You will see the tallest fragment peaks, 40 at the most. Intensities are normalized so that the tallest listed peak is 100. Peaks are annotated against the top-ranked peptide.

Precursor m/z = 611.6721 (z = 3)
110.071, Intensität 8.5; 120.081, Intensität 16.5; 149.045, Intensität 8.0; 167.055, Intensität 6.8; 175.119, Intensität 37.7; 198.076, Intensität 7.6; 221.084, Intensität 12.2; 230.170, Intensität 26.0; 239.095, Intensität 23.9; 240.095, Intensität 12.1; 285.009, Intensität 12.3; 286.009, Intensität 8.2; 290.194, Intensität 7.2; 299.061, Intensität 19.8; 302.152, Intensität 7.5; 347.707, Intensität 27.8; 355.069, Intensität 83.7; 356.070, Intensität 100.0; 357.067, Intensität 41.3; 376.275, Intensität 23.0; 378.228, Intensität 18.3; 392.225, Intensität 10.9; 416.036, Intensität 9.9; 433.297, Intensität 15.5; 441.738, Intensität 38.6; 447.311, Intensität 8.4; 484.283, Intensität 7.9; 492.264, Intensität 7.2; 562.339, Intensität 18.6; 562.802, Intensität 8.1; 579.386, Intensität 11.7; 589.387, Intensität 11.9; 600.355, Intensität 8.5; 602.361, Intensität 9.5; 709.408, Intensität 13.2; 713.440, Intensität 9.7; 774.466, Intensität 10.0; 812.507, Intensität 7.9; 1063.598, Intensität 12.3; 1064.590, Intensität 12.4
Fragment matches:
376.275	y(1)
562.339	y(3)
709.408	y(4)
579.386	b(3)
290.194	b(3)++
347.707	b(4)++
441.738	b(6)++
562.802	b(8)++
302.152	internal MGL
110.071	H immonium
120.081	F immonium
230.170	tag ion
Candidate peptides:
1) [+229.1629]-VLHDMGLEFGQ[+0.9840]K[+229.1629] | 95%
Modified residues: a TMT 6/10/11-plex tag on the N-terminus, deamidation on Q11 and a TMT 6/10/11-plex tag on K12
Formula: C77[13C]8H135N17[15N]2O23S
Calculated mass: 1831.9908 Da
Explained intensity: 28%
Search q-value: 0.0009
Protein: DNA-directed RNA polymerase subunit alpha (rpoA, A0A6P1ZEJ3)
Location: 316-327
Protein's organism: Oceanidesulfovibrio marinus
Residues whose order the peaks leave open: V1-H3, M5-G6, L7-E8, G10-Q11

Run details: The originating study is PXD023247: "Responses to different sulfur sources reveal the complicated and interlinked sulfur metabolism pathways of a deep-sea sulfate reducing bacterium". Sampled organism(s): Oceanidesulfovibrio marinus. Recorded for this sample: run type: fraction series; strain: CS1; material: cells. enzyme=trypsin. Acquired on Q Exactive Plus with HCD.